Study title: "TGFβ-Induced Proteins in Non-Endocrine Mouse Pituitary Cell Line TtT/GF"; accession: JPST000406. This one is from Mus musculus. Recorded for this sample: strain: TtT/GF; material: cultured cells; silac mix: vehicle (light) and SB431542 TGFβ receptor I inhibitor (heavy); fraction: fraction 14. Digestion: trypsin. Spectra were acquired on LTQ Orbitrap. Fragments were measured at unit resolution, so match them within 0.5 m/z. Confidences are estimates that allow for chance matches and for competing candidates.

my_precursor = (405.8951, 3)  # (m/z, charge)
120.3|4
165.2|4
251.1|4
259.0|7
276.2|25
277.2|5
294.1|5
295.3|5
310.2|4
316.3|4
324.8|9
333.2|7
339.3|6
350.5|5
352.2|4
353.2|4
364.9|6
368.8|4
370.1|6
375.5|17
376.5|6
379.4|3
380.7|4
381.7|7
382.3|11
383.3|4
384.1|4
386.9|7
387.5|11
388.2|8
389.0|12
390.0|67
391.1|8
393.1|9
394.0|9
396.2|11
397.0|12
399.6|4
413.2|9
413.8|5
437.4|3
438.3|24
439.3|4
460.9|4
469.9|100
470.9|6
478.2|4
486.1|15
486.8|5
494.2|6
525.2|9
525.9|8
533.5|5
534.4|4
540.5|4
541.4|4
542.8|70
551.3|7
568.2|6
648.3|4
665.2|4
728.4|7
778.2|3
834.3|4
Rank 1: MIHEGPLVWK[+6.0201]
Probability correct: 0.99
Elemental formula: C51[13C]6H88N14O13S
Theoretical neutral mass: 1214.6577 Da
Intensity explained: 33%
Protein match: Rho guanine nucleotide exchange factor 12 (Arhgef12, Q8R4H2)
Species: Mus musculus
Residues whose order the peaks leave open: E4-G5, W9-K10
Peaks accounted for: y9²⁺ (542.8); b7²⁺ (390.0); y3 (438.3); y8²⁺ (486.1); b3 (382.3); y5²⁺ or y8³⁺ (324.8); y4 (551.3); y2 (339.3); b5 (568.2); b3 isotope (383.3)